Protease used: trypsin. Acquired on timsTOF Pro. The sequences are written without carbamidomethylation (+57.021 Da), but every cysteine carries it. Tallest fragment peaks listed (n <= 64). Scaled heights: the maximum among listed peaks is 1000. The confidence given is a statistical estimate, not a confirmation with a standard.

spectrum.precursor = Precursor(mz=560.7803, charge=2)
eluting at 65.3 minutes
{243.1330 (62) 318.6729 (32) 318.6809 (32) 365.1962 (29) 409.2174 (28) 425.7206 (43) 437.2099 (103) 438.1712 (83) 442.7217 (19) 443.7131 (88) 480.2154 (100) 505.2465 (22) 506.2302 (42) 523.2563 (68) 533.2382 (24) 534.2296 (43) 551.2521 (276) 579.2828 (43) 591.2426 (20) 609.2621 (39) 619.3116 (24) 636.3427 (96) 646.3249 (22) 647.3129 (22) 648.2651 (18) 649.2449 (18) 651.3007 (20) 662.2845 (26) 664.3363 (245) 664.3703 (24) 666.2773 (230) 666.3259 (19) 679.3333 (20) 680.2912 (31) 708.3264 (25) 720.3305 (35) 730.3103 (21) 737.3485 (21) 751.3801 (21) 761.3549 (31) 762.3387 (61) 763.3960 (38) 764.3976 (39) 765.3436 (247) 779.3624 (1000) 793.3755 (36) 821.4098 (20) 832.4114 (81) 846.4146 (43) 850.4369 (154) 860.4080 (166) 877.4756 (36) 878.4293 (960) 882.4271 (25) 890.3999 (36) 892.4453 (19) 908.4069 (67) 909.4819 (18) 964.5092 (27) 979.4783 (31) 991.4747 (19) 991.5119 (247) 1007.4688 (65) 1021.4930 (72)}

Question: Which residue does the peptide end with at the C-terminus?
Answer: Lysine, symbol K.

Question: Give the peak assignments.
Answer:
* 651.3007 = y6
* 708.3264 = y7 +G
* 821.4098 = y8 +L
* 878.4293 = y9 +G
* 1007.4688 = y10 +E
* 243.1330 = b2 +IE
* 860.4080 = b9
* 832.4114 = a9

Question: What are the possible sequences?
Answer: IEGLGGSVM[+15.9949]NK - near certain, 99%